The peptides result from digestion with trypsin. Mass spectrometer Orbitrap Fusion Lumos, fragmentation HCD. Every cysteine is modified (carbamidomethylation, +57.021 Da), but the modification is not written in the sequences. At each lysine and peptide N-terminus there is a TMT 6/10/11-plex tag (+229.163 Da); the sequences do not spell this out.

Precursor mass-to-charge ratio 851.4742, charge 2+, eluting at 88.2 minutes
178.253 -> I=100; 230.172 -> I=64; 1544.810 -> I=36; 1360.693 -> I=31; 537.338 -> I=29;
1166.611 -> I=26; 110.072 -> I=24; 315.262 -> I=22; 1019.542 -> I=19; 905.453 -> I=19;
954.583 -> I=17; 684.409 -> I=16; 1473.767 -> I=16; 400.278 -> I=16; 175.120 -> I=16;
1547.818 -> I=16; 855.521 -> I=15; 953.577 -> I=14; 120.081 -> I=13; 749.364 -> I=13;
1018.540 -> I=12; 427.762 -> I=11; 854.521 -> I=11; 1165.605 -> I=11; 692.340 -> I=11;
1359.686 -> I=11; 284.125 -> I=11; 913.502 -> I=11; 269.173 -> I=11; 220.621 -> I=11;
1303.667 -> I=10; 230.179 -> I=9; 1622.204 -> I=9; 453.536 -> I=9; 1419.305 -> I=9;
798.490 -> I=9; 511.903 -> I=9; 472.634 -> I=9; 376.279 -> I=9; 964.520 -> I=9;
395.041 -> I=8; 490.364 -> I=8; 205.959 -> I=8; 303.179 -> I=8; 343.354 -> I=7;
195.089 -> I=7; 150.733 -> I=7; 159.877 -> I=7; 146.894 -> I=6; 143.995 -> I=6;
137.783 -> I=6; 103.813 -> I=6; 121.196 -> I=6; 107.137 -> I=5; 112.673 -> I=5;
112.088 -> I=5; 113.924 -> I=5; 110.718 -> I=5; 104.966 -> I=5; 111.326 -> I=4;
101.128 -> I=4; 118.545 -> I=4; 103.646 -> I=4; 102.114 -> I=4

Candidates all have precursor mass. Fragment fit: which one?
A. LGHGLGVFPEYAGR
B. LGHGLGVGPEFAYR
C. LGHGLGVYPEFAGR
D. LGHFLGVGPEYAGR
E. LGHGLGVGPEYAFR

D fits best. Series b and y, matched ions: 7 for A, 5 for B, 6 for C, 13 for D and 5 for E.

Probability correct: 99%
Annotated peaks:
110.072,Imm-H
112.088,Imm-R-NH3
120.081,Imm-F
175.120,y1
230.172,whole tag
284.125,internal-GPE
303.179,y3
315.262,a1
400.278,b2
537.338,b3
684.409,b4
692.340,y6
749.364,y7
854.521,b6
905.453,y9
953.577,b7
1018.540,y10
1165.605,y11
1359.686,y13